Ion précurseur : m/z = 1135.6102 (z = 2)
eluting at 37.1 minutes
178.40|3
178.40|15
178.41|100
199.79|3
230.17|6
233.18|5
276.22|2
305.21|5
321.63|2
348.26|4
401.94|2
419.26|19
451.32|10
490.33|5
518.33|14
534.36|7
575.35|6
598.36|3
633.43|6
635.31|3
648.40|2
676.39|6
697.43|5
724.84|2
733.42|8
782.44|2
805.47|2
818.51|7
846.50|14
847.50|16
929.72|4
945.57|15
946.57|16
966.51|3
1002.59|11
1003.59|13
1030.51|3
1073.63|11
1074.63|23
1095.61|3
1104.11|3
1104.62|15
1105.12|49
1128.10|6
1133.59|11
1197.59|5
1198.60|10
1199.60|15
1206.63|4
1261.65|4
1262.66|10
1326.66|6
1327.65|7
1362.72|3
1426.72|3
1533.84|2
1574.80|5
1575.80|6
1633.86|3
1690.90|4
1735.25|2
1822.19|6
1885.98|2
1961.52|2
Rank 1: (+304.21)-NVGTGLVGAPAC(+57.02)GDVM(+15.99)K(+304.21) (high, 99%)
Formula: C84[13C]14H166N22[15N]4O30S2
Theoretical neutral mass: 2269.2056 Da
Precursor error: +0.1 ppm
Intensity explained: 36%
From protein: Iron-sulfur cluster assembly enzyme ISCU (ISCU, Q9H1K1)
Location: 58-74
Protein's organism: Homo sapiens
Measured neutral mass: 2269.206 Da
Fragment matches:
ion	m/z
y1	451.32
y2	598.36
y3	697.43
y8	1197.59
b1	419.26
b2	518.33
b3	575.35
b4	676.39
b5	733.42
b6	846.50
b7	945.57
b8	1002.59
b9	1073.63
y2-CH4SO	534.36
y3-CH4SO	633.43
y5-CH4SO	805.47
y8-CH4SO	1133.59
y10-CH4SO	1261.65
a2	490.33
a4	648.40
a6	818.51
tag ion	305.21
b7 isotope	946.57
b8 isotope	1003.59

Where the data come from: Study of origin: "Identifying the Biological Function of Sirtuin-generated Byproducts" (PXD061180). organism=Homo sapiens. Sample details: strain: HCT116; material: cell lysate; extract: soluble fraction after 48-58 °C heat gradient; multiplexed treatments: water control, O-acetyl-ADP-ribose, ADP-ribose, nicotinamide, NAD, AMP (1 mM each). The peptides come from proteins digested with trypsin. Instrument: Orbitrap Fusion Lumos (fragmentation by HCD).